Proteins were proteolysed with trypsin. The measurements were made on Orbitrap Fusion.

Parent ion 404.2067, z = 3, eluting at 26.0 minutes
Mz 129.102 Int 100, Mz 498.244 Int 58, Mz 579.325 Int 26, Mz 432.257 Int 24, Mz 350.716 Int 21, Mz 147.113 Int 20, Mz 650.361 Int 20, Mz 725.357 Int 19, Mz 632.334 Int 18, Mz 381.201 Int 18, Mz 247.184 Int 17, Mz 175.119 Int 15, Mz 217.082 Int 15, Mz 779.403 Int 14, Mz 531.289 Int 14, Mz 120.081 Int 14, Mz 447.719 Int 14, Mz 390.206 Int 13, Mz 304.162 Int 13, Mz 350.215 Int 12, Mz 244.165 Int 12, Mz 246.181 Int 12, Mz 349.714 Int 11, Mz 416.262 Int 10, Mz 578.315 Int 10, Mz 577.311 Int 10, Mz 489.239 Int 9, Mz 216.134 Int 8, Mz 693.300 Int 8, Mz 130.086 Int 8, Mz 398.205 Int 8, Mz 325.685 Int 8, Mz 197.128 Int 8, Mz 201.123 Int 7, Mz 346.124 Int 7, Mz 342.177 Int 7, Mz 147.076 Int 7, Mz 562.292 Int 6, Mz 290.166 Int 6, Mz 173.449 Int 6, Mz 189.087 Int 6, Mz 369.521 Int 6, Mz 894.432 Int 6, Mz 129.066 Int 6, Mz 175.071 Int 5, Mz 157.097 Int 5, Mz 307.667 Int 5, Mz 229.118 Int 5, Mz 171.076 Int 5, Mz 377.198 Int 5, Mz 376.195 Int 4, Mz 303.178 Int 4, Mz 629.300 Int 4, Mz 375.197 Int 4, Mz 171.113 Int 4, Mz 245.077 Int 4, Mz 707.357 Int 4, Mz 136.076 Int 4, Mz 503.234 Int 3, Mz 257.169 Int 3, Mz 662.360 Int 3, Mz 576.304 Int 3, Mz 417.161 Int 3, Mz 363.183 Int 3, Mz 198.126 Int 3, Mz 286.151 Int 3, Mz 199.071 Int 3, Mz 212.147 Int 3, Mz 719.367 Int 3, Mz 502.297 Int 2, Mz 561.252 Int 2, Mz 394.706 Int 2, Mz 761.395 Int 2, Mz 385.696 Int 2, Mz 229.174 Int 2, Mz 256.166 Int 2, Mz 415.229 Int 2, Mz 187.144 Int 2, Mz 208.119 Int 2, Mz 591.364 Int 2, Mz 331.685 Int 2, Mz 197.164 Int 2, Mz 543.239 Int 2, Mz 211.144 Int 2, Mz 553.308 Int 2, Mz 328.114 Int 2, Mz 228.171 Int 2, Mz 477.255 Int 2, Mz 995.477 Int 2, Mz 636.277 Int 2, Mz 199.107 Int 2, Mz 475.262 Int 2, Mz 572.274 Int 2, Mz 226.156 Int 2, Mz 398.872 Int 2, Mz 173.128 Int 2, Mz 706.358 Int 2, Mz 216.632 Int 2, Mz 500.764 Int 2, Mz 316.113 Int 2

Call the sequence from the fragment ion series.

Precursor m/z 404.2067 at 3+ works out to 1209.598 Da neutral mass.

y series | from C-terminus | start H2O + H+ (19.018):
y1 175.119: +156.101 = R
y2 304.162: +129.043 = E
y3 432.257: +128.095 = K
y4 579.325: +147.068 = F
y5 650.361: +71.036 = A
y6 779.403: +129.042 = E
y7 894.432: +115.029 = D
y8 995.477: +101.045 = T
From the end of the y ladder to the whole peptide (MH+): 215.13 = a gap that fits K + S (order open)

From a start of one proton (1.007), the b ions read from the N-terminal end:
b2 216.134: +215.127 = a gap that fits K + S (order open)
b(n) 561.252: +345.118 = residues not identified by this step

So far the sequence reads <gap 215.127>TDEAFKER, with masses in place of the unread parts.

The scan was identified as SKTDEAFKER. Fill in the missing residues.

SK weighs 215.127, for the gap of 215.127.
Whole peptide: calculated 1209.599 Da, measured 1209.598.

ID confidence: very strong
Explained peaks: {"175.12": "y1", "304.16": "y2", "432.26": "y3", "216.63": "y3++", "579.33": "y4", "290.17": "y4++", "650.36": "y5", "325.69": "y5++", "779.40": "y6", "390.21": "y6++", "894.43": "y7", "447.72": "y7++", "995.48": "y8", "498.24": "y8++", "562.29": "y9++", "375.20": "y9+++", "216.13": "b2", "561.25": "b5", "286.15": "y2-H2O", "415.23": "y3-NH3", "208.12": "y3-NH3++", "761.40": "y6-H2O", "381.20": "y6-H2O++", "489.24": "y8-H2O++", "198.13": "b2-H2O", "199.11": "b2-NH3", "543.24": "b5-H2O", "398.21": "precursor-H2O+++", "316.11": "internal-DEA", "328.11": "internal-TDE-H2O", "346.12": "internal-TDE", "417.16": "internal-TDEA", "120.08": "imm(F)"}